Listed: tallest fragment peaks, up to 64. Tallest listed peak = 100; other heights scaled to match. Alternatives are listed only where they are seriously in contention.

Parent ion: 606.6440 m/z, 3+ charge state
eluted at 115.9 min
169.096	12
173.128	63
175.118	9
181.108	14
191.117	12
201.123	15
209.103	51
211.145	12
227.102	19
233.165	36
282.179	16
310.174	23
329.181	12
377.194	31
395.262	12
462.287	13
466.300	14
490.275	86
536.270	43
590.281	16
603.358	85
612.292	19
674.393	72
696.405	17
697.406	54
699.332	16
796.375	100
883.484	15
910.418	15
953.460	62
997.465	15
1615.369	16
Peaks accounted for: 169.096 is internal-AP | 181.108 is a2 | 209.103 is b2 | 282.179 is internal-PAI | 310.174 is y2 | 377.194 is b4 | 395.262 is internal-PAIL | 466.300 is internal-PAILA | 490.275 is b5 | 603.358 is b6 | 612.292 is y5 | 674.393 is b7 | 699.332 is y6 | 796.375 is y7 | 910.418 is y8 | 997.465 is y9
Putative peptide: HAPAILAFSNPSTNSYK
Probability correct: 0.99
PTMs: none | Elemental formula: C82H124N22O25 | Theoretical neutral mass: 1816.9108 Da | Error: -0.3 ppm | Backbone bonds with an ion: 11 of 16 | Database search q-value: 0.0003 | Residues the ladder does not order: H1-A2, P3-A4, T13-S15, Y16-K17

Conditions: Recorded for this sample: organism: Trichodesmium; material: colonies of mixed morphology; setting: open ocean surface, subtropical Atlantic; extract: SDS protein extract, tryptic digest. The protein sample was treated with trypsin for digestion. Instrument | Q Exactive HF.